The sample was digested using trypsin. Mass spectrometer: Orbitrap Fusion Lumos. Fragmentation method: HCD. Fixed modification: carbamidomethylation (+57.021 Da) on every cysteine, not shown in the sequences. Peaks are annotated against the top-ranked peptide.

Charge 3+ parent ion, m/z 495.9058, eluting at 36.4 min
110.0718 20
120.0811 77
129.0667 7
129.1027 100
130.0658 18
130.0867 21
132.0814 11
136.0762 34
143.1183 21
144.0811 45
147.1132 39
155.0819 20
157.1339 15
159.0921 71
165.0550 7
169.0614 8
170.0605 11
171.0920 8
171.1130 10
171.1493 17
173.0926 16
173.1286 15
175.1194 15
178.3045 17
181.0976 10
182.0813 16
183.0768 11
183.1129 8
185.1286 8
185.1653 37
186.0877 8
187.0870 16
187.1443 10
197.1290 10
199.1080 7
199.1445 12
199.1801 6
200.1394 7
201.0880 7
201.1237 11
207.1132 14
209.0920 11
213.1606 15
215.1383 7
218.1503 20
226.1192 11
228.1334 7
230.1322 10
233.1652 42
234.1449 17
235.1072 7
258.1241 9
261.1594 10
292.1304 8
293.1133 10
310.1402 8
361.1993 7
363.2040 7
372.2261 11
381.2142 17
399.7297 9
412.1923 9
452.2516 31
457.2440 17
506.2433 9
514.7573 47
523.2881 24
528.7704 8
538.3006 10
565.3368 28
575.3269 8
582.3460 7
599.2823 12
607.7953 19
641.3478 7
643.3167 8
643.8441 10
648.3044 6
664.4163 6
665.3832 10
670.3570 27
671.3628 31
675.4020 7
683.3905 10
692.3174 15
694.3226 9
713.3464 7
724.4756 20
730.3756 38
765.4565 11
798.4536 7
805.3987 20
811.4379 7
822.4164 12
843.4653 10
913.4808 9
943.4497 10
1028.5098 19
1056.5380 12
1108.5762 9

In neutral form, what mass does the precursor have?
First m/z − 1.00728, then × 3: 1484.696 Da.

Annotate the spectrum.
m/z 120.08: imm F
m/z 129.10: y(1)-H2O
m/z 130.09: y(1)-NH3
m/z 136.08: imm Y
m/z 147.11: y(1)
m/z 159.09: imm W
m/z 173.09: a(2)
m/z 183.08: b(2)-H2O
m/z 200.14: y(2)-H2O
m/z 201.09: b(2)
m/z 201.12: y(2)-NH3
m/z 218.15: y(2)
m/z 363.20: y(3)-H2O
m/z 381.21: y(3)
m/z 399.73: y(7)^2
m/z 452.25: y(4)
m/z 457.24: y(8)^2
m/z 506.24: y(9)-NH3^2
m/z 514.76: y(9)^2
m/z 523.29: y(5)
m/z 599.28: y(10)-NH3^2
m/z 607.80: y(10)^2
m/z 643.32: y(11)^2
m/z 670.36: y(6)
m/z 798.45: y(7)
m/z 913.48: y(8)
m/z 1028.51: y(9)

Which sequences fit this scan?
EAAWN[Deamidated]DKFAAYAK
Confidence in the match: 0.99

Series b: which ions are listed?
b2.

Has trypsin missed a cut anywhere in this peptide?
1: after K7.